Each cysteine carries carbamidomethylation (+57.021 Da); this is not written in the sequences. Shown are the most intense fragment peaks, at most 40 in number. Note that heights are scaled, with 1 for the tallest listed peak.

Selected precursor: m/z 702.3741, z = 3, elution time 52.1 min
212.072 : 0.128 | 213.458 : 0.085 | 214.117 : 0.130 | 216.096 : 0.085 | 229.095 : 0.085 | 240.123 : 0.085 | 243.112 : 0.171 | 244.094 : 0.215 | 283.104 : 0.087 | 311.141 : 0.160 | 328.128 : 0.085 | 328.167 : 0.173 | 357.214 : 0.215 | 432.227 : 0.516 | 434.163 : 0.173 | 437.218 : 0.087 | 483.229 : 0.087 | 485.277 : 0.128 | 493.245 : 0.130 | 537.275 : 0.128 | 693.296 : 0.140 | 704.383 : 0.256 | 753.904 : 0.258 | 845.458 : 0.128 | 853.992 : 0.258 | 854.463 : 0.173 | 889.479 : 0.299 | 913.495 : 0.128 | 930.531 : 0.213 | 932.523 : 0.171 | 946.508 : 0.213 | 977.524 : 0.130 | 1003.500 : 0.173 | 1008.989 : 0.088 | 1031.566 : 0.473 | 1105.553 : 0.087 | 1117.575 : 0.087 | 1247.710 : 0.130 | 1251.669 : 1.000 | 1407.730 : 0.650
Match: VNNASLVGVGYTQTLRPGMK
ID confidence: probable, 90%
Not ruled out: none close
Modifications: none | Formula: C91H153N27O28S | Theoretical neutral mass: 2104.1099 Da | Matched intensity: 62% | Bonds covered: 8 of 19 | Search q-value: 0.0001
Peak assignments: y11 1251.669; y13 1407.730; y4 432.227; y9 1031.566; y17^2 889.479; y14^2 753.904; y13^2 704.383; int(SLVG) 357.214; y8 930.531; y18^2 946.508; b3 328.167; b9 854.463; b3-17 311.141; b2 214.117; y16-17^2 845.458; y8-17 913.495

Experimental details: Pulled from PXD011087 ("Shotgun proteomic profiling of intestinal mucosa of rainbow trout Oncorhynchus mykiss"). The biological source of the sample is Oncorhynchus mykiss. The sample: material: posterior intestinal mucosa; treatment: Yersinia ruckeri biotype 1 (CSF007-82) bath exposure; time: 3 days post exposure; extract: FASP tryptic digest. The protease used was trypsin. Tandem mass spectra were obtained on TripleTOF 5600.